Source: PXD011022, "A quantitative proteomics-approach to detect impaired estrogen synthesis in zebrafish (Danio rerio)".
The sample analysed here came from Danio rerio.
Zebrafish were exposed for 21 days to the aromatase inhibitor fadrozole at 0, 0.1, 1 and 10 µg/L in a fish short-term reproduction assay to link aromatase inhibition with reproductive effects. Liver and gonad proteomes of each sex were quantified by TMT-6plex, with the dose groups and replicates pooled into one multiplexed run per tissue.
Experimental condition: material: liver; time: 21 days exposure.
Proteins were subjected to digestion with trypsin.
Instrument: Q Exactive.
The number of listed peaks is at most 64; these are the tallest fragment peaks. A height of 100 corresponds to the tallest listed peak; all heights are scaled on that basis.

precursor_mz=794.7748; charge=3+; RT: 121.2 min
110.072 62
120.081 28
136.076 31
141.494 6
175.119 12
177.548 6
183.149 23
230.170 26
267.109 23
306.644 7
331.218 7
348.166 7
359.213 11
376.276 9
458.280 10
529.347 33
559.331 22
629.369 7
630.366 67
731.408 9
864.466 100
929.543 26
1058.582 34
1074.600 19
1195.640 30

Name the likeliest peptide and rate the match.
[TMT6plex]-EVTAYAPIIHEVVSDLLQR, probability 99%

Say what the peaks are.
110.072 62 imm H
120.081 28 ?
136.076 31 imm Y
141.494 6 ?
175.119 12 y1
177.548 6 ?
183.149 23 ?
230.170 26 cleaved tag
267.109 23 int. HE
306.644 7 ?
331.218 7 a1
348.166 7 ?
359.213 11 b1
376.276 9 ?
458.280 10 b2
529.347 33 y4
559.331 22 b3
629.369 7 ?
630.366 67 b4
731.408 9 y6
864.466 100 b6
929.543 26 y8
1058.582 34 y9
1074.600 19 b8
1195.640 30 y10

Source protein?
Sterol 26-hydroxylase, mitochondrial (cyp27a2, A0AC58JTG1), residues 217 to 235.